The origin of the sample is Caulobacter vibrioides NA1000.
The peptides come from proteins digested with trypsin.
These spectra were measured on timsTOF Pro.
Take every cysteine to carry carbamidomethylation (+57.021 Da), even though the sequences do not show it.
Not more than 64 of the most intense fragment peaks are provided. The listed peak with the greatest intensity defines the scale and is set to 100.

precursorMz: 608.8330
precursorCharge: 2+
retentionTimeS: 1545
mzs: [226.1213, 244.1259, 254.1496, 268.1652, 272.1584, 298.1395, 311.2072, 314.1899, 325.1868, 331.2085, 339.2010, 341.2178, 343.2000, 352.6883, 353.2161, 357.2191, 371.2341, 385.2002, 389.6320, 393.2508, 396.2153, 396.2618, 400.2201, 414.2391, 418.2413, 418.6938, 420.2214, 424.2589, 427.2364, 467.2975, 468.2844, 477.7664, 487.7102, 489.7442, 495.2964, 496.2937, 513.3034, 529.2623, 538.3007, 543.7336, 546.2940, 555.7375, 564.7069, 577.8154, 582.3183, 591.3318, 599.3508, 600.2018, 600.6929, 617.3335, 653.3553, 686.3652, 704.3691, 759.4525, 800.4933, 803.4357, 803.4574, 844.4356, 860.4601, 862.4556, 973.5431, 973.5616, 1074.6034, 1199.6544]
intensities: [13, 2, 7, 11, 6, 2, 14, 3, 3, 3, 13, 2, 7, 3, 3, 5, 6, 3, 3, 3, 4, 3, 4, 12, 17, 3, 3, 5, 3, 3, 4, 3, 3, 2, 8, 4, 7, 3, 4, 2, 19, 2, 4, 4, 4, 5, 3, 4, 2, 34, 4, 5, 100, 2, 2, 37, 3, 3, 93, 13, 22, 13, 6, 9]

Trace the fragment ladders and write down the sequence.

Precursor record: m/z 608.8330 | charge 2+ | neutral mass 1215.651 Da.

Beginning at water plus a proton (19.018), read the y ions from the C-terminus:
y? 331.2085: +312.1907 = a gap consistent with R + R
y? 418.2413: +87.0328 = S
y? 546.2940: +128.0527 = Q
y? 617.3335: +71.0395 = A
y? 704.3691: +87.0356 = S
y? 803.4357: +99.0666 = V
y? 860.4601: +57.0244 = G
y? 973.5431: +113.0830 = L/I
y? 1074.6034: +101.0603 = T
From the last y ion to the intact peptide (MH+): 142.06 = a gap consistent with A + A

b series, read from the N-terminus, beginning at a proton (1.007):
b? 244.1259: +243.1186 = tentatively D + K, or G + W, or R + S, order unknown
b? 357.2191: +113.0932 = L/I
b? 414.2391: +57.0200 = G
b? 513.3034: +99.0643 = V

These singly charged ions give only part of the sequence: <gap 142.06>TLGVSAQS<gap 312.1907>. Read L as L or I.

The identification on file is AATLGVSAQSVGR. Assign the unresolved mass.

AA accounts for the 142.06 gap (calc. 142.074).
VGR accounts for the 312.1907 gap (calc. 312.191).
Total: 1215.657 Da calculated, 1215.651 Da from the precursor.

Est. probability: 0.99
Peak labels:
* 226.1213 = b3-H2O
* 244.1259 = b3
* 254.1496 = internal TLG-H2O
* 272.1584 = internal TLG
* 331.2085 = y3
* 339.2010 = b4-H2O
* 343.2000 = internal ATLG
* 352.6883 = y7^2
* 357.2191 = b4
* 414.2391 = b5
* 418.2413 = y4
* 495.2964 = b6-H2O
* 513.3034 = b6
* 546.2940 = y5
* 582.3183 = b7-H2O
* 617.3335 = y6
* 653.3553 = b8-H2O
* 686.3652 = y7-H2O
* 704.3691 = y7
* 803.4357 = y8
* 860.4601 = y9
* 973.5431 = y10
* 1074.6034 = y11